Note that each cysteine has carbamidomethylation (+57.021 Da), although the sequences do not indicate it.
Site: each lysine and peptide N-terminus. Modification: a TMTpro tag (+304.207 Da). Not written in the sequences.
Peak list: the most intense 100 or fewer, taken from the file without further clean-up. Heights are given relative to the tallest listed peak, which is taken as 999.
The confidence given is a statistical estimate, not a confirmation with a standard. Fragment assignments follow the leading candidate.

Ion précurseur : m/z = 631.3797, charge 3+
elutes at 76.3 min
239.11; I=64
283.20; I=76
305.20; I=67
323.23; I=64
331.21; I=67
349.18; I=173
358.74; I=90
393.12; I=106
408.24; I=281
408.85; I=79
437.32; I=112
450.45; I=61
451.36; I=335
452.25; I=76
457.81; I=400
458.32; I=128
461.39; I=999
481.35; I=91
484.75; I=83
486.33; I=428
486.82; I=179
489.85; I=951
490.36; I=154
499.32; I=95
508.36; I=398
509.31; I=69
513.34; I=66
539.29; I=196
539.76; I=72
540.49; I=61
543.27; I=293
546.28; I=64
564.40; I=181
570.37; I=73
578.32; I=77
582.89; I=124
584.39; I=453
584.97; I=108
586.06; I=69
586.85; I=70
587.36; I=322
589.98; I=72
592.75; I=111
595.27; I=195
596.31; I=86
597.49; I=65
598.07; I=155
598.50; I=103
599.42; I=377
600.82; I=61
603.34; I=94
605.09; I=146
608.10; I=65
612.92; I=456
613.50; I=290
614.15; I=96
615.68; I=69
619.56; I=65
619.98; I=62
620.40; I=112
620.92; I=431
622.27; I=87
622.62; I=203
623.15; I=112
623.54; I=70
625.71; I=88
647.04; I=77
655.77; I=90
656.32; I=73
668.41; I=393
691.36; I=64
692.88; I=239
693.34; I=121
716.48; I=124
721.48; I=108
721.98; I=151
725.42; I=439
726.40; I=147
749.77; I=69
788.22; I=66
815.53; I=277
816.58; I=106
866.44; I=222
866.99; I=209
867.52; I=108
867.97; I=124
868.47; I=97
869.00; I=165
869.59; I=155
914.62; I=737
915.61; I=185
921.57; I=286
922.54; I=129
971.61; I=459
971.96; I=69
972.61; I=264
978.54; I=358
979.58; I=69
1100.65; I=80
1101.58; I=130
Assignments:
451.36: y1+ +K
508.36: y2+ +G
668.41: y3+ +C
725.42: y4+ +G
921.57: y6+ +PV
461.39: y6++
978.54: y7+ +G
489.85: y7++
539.29: y8++ +V
546.28: b3+ +GAL
716.48: b5+ +VA
815.53: b6+ +V
914.62: b7+ +V
457.81: b7++
971.61: b8+ +G
486.33: b8++
584.39: b10++ +PV
612.92: b11++ +G
692.88: b12++ +C
721.48: b13++ +G
625.71: prec-H2O+++
452.25: y1+ isotope
509.31: y2+ isotope
726.40: y4+ isotope
816.58: b6+ isotope
915.61: b7+ isotope
922.54: y6+ isotope
979.58: y7+ isotope
Suggested sequence: GALVAVVGPVGCGK, almost certain
PTMs: only the fixed ones; Chemical formula: C72[13C]14H148N18[15N]4O22S; Calculated mass: 1891.1210 Da; Precursor error: -2.0 ppm; Share of listed intensity explained: 50%; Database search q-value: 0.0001; Protein's organism: Homo sapiens; Stretches of unproven order: G1-L3, V4-A5, P9-V10

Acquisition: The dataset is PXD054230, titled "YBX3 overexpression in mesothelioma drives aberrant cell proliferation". The sample originates from Homo sapiens. The study examines changes in RNA-binding proteins in malignant pleural mesothelioma using orthogonal organic phase separation (OOPS). Interfaces (RNA-bound proteins) and inputs (total proteome) of three patient-derived mesothelioma cell lines and healthy primary control cells grown under standard conditions were TMT-multiplexed and analysed, with each deposited result covering all cell lines. Recorded for this sample: material: cultured cells; mixed conditions: mesothelioma patient-derived cell lines 7T, 8T, 13T and healthy primary control cells. Digestion of the proteins employed trypsin. The spectra come from Orbitrap Fusion Lumos, and fragmentation was by CID. Fragment masses are of low resolution, good to about 0.5 m/z.